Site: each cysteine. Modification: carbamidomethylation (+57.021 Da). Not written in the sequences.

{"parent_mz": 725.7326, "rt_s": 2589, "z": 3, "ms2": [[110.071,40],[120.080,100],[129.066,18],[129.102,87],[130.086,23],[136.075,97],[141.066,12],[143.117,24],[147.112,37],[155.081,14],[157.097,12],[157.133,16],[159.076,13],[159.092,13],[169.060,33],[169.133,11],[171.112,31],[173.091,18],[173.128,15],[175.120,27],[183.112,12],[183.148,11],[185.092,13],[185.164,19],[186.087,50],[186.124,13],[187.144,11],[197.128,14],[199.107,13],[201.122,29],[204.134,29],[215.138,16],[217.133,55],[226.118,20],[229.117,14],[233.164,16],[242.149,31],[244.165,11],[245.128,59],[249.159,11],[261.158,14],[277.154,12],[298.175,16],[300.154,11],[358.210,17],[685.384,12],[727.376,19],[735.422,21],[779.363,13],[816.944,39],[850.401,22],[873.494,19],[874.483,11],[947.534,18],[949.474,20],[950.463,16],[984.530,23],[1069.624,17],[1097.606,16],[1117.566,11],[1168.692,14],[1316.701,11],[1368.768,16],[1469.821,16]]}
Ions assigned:
147.112  y1
204.134  y2
1069.624  y10
1168.692  y11
1368.768  y13
1469.821  y14
735.422  y14^2
816.944  y15^2
873.494  y16^2
186.087  b2
129.102  y1-H2O
130.086  y1-NH3
186.124  y2-H2O
201.122  y4-NH3^2
169.060  b2-NH3
358.210  internal PFI
120.080  imm. F
136.075  imm. Y
First choice: GQPFIYTAEVAVRPEVTLGK (prob. 90%)
Theoretical neutral mass: 2174.1736 Da | Precursor error: +1.1 ppm | Share of listed intensity explained: 44% | Measured neutral mass: 2174.176 Da | Stretches of unproven order: G1-Q2, P3-F4, A8-E9, A11-L18
Likely interfering peptide: TTPSIVAFVDGGER [z=2] - b3 300.154, y7 779.363, y8 850.401, y9 949.474

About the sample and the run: The sample: organism: human gut metagenome; material: feces (ex vivo cultured gut microbiota). Digestion of the proteins employed trypsin. Mass spectrometer: Orbitrap Exploris 480. Fragmentation method: HCD.